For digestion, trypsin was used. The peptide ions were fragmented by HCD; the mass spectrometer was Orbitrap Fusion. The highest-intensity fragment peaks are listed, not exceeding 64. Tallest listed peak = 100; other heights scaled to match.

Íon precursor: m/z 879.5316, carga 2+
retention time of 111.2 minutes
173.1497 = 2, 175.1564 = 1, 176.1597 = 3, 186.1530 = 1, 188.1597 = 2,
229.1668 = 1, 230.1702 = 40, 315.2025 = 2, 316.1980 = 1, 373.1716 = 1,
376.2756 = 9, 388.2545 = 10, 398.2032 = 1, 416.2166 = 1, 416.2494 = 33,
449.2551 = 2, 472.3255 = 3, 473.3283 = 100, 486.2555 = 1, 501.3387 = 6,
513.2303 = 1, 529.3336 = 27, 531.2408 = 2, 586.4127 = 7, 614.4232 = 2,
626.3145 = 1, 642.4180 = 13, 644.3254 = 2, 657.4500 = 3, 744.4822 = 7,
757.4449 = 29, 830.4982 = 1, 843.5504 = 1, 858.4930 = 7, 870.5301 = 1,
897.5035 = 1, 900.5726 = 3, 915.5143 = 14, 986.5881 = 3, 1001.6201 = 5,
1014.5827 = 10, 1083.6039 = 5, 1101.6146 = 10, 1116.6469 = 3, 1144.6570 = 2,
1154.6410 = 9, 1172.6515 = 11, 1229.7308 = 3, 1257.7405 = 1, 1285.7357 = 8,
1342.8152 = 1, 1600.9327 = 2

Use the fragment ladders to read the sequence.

The 2+ precursor at m/z 879.5316 corresponds to a neutral mass of 1757.049 Da.

y-ion series, C-terminus onward, starting at 19.018 (water plus a proton):
y1 376.2756: +357.2578 = K(+229.16)
y2 473.3283: +97.0527 = P
y3 586.4127: +113.0844 = L/I
y4 657.4500: +71.0373 = A
y5 744.4822: +87.0322 = S
y6 843.5504: +99.0682 = V
y7 900.5726: +57.0222 = G
y8 1001.6201: +101.0475 = T
y9 1116.6469: +115.0268 = D
y10 1229.7308: +113.0839 = L/I
y11 1342.8152: +113.0844 = L/I
From the last y ion to the intact peptide (MH+): 415.24 = W with the terminal +229.16

Start at 1.007 (a proton) and follow the b series from the N-terminus:
b1 416.2494: +415.2421 = W with the terminal +229.16
b2 529.3336: +113.0842 = L/I
b3 642.4180: +113.0844 = L/I
b4 757.4449: +115.0269 = D
b5 858.4930: +101.0481 = T
b6 915.5143: +57.0213 = G
b7 1014.5827: +99.0684 = V
b8 1101.6146: +87.0319 = S
b9 1172.6515: +71.0369 = A
b10 1285.7357: +113.0842 = L/I
The whole peptide (MH+ - H2O) lies 454.31 above the last b ion, matching possibly K(+229.16) + P

(tmt)-WIIDTGVSAIPK(tmt) matches; calculated mass 1757.049 Da. Note that the steps do not separate L from I.

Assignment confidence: 99%
Annotation: {"y2": 473.3283, "whole tag": 230.1702, "b1": 416.2494, "b4": 757.4449, "b2": 529.3336, "b6": 915.5143, "b3": 642.4180, "b9": 1172.6515, "b8": 1101.6146, "b7": 1014.5827, "a1": 388.2545, "y1": 376.2756, "b9-H2O": 1154.6410, "b10": 1285.7357, "y5": 744.4822, "y3": 586.4127, "b5": 858.4930, "a2": 501.3387, "b8-H2O": 1083.6039, "y8": 1001.6201, "y4": 657.4500, "a7": 986.5881, "y7": 900.5726, "y9": 1116.6469, "y10": 1229.7308, "a9": 1144.6570, "a3": 614.4232, "y11": 1342.8152, "a10": 1257.7405, "y6": 843.5504, "b6-H2O": 897.5035, "parent-H2O++": 870.5301, "a5": 830.4982, "int. DTGV": 373.1716}